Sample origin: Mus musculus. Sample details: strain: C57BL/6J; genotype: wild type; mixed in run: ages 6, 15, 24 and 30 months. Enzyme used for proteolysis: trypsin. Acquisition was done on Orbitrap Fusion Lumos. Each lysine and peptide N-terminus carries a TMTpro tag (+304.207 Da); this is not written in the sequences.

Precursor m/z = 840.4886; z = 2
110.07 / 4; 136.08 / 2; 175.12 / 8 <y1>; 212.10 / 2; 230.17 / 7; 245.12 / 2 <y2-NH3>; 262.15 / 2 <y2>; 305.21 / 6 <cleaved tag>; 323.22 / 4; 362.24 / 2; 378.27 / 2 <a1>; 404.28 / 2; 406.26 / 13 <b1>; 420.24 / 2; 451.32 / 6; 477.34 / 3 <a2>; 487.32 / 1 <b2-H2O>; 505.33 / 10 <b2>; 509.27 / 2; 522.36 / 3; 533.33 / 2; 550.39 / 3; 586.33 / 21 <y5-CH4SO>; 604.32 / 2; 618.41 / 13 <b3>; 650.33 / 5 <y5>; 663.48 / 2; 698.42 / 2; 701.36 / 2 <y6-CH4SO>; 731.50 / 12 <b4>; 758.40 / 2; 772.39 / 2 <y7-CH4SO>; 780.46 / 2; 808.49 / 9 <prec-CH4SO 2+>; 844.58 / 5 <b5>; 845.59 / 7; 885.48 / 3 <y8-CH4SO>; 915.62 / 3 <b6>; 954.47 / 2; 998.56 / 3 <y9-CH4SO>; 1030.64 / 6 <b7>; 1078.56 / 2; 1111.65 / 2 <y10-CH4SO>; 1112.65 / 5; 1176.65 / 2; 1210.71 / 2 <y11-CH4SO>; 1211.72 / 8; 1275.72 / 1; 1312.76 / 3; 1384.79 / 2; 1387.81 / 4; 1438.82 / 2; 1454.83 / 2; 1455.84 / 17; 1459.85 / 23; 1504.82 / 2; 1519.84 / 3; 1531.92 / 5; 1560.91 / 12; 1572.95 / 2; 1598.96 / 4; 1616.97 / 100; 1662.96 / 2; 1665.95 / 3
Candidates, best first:
#1 TVLLLADQM[Oxidation]ISR 0.99
Molecular formula: C67[13C]7H131N17[15N]2O22S
Theoretical neutral mass: 1678.9612 Da
Precursor mass error: +0.8 ppm
Intensity explained: 34%
Neutral mass: 1678.963 Da